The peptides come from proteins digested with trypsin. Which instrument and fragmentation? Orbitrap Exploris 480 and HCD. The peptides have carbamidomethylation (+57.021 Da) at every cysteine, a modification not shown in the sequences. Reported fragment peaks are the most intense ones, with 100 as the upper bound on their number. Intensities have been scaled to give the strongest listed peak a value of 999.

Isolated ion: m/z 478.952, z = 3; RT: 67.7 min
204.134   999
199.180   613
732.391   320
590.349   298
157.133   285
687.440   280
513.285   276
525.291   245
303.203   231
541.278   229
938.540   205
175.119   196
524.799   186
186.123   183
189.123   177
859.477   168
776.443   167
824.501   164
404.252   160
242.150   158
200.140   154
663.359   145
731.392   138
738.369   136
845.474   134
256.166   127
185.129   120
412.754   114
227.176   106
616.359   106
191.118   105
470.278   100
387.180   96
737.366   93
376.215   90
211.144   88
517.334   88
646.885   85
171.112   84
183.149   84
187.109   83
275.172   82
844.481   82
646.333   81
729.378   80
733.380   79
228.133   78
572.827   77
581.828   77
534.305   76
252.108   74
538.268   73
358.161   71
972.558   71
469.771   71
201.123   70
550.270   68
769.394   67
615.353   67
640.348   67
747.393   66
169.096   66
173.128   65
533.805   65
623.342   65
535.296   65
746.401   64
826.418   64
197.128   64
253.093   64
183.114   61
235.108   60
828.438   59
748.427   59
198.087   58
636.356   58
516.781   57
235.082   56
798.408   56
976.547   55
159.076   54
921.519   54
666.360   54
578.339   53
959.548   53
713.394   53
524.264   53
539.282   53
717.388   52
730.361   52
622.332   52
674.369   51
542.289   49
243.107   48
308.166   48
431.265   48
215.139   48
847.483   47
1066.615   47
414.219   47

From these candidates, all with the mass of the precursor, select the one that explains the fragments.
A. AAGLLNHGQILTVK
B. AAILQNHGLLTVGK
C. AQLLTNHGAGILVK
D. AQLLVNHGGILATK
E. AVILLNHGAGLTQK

Best fit: B

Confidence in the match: high
Matched peaks: 204.134 = y2; 303.203 = y3; 404.252 = y4; 517.334 = y5; 687.440 = y7; 824.501 = y8; 412.754 = y8++; 938.540 = y9; 469.771 = y9++; 1066.615 = y10; 533.805 = y10++; 590.349 = y11++; 646.885 = y12++; 256.166 = b3; 616.359 = b12++; 186.123 = y2-H2O; 187.109 = y2-NH3; 921.519 = y9-NH3; 524.799 = y10-H2O++; 525.291 = y10-NH3++; 581.828 = y11-NH3++; 731.392 = b7-NH3; 636.356 = b13-NH3++; 534.305 = y10++ M+1